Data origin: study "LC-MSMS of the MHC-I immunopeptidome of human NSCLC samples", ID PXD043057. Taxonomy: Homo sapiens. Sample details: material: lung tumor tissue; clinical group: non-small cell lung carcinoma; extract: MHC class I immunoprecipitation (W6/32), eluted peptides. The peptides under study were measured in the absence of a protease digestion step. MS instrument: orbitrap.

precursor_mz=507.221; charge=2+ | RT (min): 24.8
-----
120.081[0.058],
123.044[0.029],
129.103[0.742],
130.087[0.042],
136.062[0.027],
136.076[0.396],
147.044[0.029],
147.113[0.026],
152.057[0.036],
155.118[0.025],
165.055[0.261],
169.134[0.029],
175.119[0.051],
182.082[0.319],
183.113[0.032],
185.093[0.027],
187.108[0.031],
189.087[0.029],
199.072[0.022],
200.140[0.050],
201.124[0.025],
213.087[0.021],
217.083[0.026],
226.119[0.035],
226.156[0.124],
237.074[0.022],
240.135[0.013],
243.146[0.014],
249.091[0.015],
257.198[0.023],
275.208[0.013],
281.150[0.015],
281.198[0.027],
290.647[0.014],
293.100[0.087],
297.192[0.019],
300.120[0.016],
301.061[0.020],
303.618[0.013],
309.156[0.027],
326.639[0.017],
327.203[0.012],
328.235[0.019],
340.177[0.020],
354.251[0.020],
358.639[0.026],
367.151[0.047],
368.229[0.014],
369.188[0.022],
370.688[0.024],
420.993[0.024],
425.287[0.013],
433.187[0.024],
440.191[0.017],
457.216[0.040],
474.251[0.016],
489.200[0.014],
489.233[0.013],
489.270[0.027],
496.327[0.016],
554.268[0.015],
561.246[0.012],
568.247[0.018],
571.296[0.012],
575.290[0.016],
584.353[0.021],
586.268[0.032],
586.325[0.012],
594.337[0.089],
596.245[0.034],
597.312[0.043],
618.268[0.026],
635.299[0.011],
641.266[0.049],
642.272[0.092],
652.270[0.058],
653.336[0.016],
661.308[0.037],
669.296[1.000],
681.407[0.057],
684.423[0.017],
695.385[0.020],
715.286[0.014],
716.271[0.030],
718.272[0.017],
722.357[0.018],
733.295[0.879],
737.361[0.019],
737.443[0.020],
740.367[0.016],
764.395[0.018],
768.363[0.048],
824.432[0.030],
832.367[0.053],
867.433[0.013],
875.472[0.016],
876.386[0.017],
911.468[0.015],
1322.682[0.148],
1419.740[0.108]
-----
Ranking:
#1 M[Oxidation]ERQGDVY: 99%
PTMs: oxidation on M1
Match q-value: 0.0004
Fragment assignments: {"y1": 182.08, "y2": 281.15, "y6": 737.36, "b3": 433.19, "b4": 561.25, "b5": 618.27, "b6": 733.30, "b6²⁺": 367.15, "b7": 832.37, "b2-CH4SO": 213.09, "b3-CH4SO": 369.19, "b5-CH4SO": 554.27, "b6-CH4SO": 669.30, "b6-H2O": 715.29, "b6-NH3": 716.27, "b6-NH3²⁺": 358.64, "b7-CH4SO": 768.36, "a2": 249.09, "internal RQGD": 457.22, "imm. Y": 136.08}